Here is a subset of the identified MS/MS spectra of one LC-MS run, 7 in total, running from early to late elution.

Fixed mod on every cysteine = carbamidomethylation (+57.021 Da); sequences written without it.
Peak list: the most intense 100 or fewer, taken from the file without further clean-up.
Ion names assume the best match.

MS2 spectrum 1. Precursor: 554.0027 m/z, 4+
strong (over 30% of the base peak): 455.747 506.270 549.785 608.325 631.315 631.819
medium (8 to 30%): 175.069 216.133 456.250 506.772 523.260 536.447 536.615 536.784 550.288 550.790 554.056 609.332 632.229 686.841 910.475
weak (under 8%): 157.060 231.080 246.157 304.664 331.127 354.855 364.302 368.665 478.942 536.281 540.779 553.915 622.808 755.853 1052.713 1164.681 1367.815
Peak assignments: 175.069 (a2), 216.133 (int. SK), 246.157 (y2), 304.664 (y5++), 331.127 (b3), 455.747 (y8++), 456.250 (y8++ isotope), 506.270 (y9++), 506.772 (y9++ isotope), 540.779 (y10-H2O++), 549.785 (y10++), 550.288 (y10++ isotope), 550.790 (y10++ 2nd isotope), 608.325 (y5), 609.332 (y5 isotope), 622.808 (y11-NH3++), 631.315 (y11++), 631.819 (y11++ isotope), 632.229 (b6-H2O), 686.841 (y12-NH3++), 910.475 (y8)
Best candidate: DSQM(+15.99)TASSQYSTSSKPQHAR, probability 0.90
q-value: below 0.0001 | Residues whose order the peaks leave open: D1-Q3, M4-Q9, S13-K15, P16-H18, A19-R20

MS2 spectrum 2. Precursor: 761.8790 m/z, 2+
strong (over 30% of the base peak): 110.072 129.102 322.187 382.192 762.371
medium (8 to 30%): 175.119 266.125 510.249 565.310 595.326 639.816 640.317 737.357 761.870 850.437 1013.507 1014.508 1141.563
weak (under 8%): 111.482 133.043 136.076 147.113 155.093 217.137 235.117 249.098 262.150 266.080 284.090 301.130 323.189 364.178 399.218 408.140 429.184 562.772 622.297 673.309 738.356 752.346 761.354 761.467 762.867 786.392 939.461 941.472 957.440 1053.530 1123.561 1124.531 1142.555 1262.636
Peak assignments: 110.072 (imm(H)), 136.076 (imm(Y)), 175.119 (y1), 217.137 (a2), 266.125 (int. HQ), 322.187 (y2), 323.189 (y2 isotope), 364.178 (b3-H2O), 382.192 (b3), 510.249 (b4), 562.772 (y9-NH3++), 565.310 (y4), 639.816 (y10++), 640.317 (y10++ isotope), 673.309 (b5), 737.357 (y6), 738.356 (y6 isotope), 786.392 (b6), 850.437 (y7), 1013.507 (y8), 1014.508 (y8 isotope), 1123.561 (y9-H2O), 1124.531 (y9-NH3), 1141.563 (y9)
Best candidate: MLHQYIGDKDFR, probability 0.99
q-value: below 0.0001 | Residues whose order the peaks leave open: M1-L2, G7-D8, K9-D10

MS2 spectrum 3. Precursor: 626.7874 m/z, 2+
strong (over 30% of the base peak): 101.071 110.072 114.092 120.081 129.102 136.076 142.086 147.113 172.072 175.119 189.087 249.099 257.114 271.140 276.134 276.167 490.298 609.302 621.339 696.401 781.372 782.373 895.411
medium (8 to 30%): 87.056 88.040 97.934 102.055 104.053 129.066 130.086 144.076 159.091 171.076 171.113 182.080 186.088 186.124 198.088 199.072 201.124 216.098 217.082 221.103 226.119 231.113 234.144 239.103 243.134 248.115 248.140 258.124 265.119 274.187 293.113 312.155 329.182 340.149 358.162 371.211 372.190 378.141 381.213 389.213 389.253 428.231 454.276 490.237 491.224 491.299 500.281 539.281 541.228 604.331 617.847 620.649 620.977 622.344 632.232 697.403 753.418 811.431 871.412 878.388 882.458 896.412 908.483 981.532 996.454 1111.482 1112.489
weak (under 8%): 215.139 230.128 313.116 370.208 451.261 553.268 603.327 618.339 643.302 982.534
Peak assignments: 87.056 (imm(N)), 88.040 (imm(D)), 104.053 (imm(M)), 114.092 (a1), 142.086 (b1), 175.119 (y1), 239.103 (b2-H2O), 257.114 (b2), 276.167 (y2), 340.149 (b3-H2O), 358.162 (b3), 389.253 (y3), 490.298 (y4), 491.299 (y4 isotope), 603.327 (y5-H2O), 621.339 (y5), 622.344 (y5 isotope), 632.232 (b5), 781.372 (y6), 782.373 (y6 isotope), 878.388 (y7-NH3), 895.411 (y7), 896.412 (y7 isotope), 996.454 (y8), 1111.482 (y9), 1112.489 (y9 isotope)
Best candidate: (+42.01)-VDTNCMTLTR, probability 0.99
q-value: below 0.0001 | Residues whose order the peaks leave open: none

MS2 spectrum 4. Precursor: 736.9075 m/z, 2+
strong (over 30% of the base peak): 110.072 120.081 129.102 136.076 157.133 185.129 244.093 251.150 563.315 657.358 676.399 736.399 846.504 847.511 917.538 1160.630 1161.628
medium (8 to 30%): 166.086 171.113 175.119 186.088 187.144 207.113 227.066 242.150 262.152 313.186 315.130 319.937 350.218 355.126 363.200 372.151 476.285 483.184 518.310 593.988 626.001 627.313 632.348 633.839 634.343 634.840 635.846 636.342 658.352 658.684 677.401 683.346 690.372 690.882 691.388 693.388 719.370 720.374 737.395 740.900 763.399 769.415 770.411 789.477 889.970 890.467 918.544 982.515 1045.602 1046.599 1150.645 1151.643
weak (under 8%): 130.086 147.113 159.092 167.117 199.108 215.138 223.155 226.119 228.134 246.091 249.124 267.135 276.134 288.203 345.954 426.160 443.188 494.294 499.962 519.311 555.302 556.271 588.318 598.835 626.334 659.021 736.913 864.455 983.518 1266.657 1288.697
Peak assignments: 157.133 (a2), 167.117 (b2-H2O), 171.113 (int. GI), 175.119 (y1), 185.129 (b2), 187.144 (int. LT-CO), 215.138 (int. LT), 242.150 (int. LQ), 244.093 (int. QD), 262.152 (y2), 313.186 (b3), 315.130 (int. DQA), 363.200 (y3), 372.151 (int. QDQ), 443.188 (int. QDQA), 476.285 (y4), 556.271 (b5), 563.315 (y5), 627.313 (b6), 635.846 (y12-H2O++), 636.342 (y12-H2O++ isotope), 676.399 (y6), 677.401 (y6 isotope), 736.913 (precursor++), 789.477 (y7), 846.504 (y8), 847.511 (y8 isotope), 917.538 (y9), 918.544 (y9 isotope), 1045.602 (y10), 1046.599 (y10 isotope), 1160.630 (y11), 1161.628 (y11 isotope), 1288.697 (y12)
Best candidate: ALQDQAGILSLTSR, probability 0.99
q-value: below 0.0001 | Residues whose order the peaks leave open: A1-L2

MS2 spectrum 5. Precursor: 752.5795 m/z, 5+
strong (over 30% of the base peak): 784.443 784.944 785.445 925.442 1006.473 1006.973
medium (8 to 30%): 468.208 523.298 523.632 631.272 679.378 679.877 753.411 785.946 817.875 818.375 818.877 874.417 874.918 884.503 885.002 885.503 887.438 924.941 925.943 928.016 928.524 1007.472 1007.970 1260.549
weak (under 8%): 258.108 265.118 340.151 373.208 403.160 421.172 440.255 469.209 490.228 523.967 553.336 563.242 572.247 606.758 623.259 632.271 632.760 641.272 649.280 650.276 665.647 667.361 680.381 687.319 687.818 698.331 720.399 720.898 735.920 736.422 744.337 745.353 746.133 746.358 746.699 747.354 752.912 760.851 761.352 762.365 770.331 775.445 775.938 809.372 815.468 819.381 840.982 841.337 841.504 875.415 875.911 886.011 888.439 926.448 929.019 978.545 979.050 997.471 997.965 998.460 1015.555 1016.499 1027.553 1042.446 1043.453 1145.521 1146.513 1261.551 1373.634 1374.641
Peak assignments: 258.108 (int. EQ), 340.151 (b3-H2O), 373.208 (y3), 403.160 (int. EQY-H2O), 421.172 (int. EQY), 468.208 (b4-H2O), 469.209 (b4-H2O isotope), 523.298 (y14+++), 523.632 (y14+++ isotope), 523.967 (y14+++ 2nd isotope), 553.336 (int. PITQI), 623.259 (int. PEHCV), 631.272 (b5-H2O), 632.271 (b5-H2O isotope), 649.280 (b5), 679.378 (y12++), 679.877 (y12++ isotope), 680.381 (y12++ 2nd isotope), 735.920 (y13++), 736.422 (y13++ isotope), 745.353 (b6-NH3), 762.365 (b6), 770.331 (int. PEHCVF), 775.445 (y14-H2O++), 775.938 (y14-NH3++), 784.443 (y14++), 784.944 (y14++ isotope), 785.445 (y14++ 2nd isotope), 785.946 (y14++ 3rd isotope), 815.468 (y7), 840.982 (y15++), 884.503 (y16++), 885.002 (y16++ isotope), 885.503 (y16++ 2nd isotope), 886.011 (y16++ 3rd isotope), 928.016 (y17++), 928.524 (y17++ isotope), 929.019 (y17++ 2nd isotope), 978.545 (y18++), 979.050 (y18++ isotope), 1015.555 (y9)
Best candidate: EVEQYIPEHCVFASNTSSLPITQIAEASKRPEK, probability 0.99
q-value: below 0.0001 | Residues whose order the peaks leave open: E1-Y5, P7-N15, T22-I24, A25-E26, A27-R30, P31-K33

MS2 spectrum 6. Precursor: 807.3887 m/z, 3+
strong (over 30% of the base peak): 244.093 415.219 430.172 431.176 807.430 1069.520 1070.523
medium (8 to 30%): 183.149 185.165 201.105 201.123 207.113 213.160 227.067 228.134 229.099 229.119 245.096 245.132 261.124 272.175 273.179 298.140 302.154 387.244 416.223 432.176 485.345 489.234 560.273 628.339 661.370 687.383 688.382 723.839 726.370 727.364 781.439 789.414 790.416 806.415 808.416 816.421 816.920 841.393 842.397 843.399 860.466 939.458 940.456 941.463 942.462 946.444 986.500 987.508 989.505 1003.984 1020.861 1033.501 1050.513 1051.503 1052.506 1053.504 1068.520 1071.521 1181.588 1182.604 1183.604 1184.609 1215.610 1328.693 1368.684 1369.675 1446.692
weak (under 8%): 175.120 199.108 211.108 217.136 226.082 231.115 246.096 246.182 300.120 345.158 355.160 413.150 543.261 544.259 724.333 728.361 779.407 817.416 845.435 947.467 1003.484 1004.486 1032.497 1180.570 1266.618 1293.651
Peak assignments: 217.136 (a2), 245.132 (b2), 246.182 (y2), 302.154 (b3), 661.370 (y6), 723.839 (y13++), 789.414 (y7), 790.416 (y7 isotope), 860.466 (y8), 946.444 (y17-NH3++), 989.505 (y9), 1003.484 (y18++), 1003.984 (y18++ isotope), 1004.486 (y18++ 2nd isotope), 1051.503 (y19-NH3++), 1446.692 (y13)
Best candidate: LMGIPYVEAPCEAEAQCAALVK, probability 0.90
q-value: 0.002 | Residues whose order the peaks leave open: L1-M2, P5-A9, P10-A13, C17-L20, V21-K22

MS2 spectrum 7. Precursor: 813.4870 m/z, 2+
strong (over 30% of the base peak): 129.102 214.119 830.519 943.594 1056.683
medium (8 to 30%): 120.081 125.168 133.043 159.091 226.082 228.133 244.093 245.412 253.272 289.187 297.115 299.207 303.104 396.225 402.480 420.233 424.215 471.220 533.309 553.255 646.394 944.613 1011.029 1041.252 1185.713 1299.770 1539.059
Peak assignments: 129.102 (a2), 214.119 (b3), 226.082 (int. NE-H2O), 228.133 (int. LN), 244.093 (int. NE), 289.187 (y3), 420.233 (y4), 424.215 (b5-NH3), 533.309 (y5), 553.255 (b6-NH3), 646.394 (y6), 830.519 (y8), 943.594 (y9), 1056.683 (y10), 1185.713 (y11), 1299.770 (y12)
Best candidate: VGGLNEIIAILLMAAK, probability 0.99
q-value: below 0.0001 | Residues whose order the peaks leave open: V1-G3, A9-I10, A14-K16

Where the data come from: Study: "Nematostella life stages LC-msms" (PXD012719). Species: Nematostella vectensis. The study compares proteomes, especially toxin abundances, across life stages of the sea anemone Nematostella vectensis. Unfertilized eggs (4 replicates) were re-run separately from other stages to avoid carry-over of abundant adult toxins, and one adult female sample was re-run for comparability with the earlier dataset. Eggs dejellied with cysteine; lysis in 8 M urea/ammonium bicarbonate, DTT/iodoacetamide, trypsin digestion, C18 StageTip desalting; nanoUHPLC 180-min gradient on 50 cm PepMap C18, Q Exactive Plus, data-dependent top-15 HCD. For digestion, trypsin was used. Fragmented using HCD.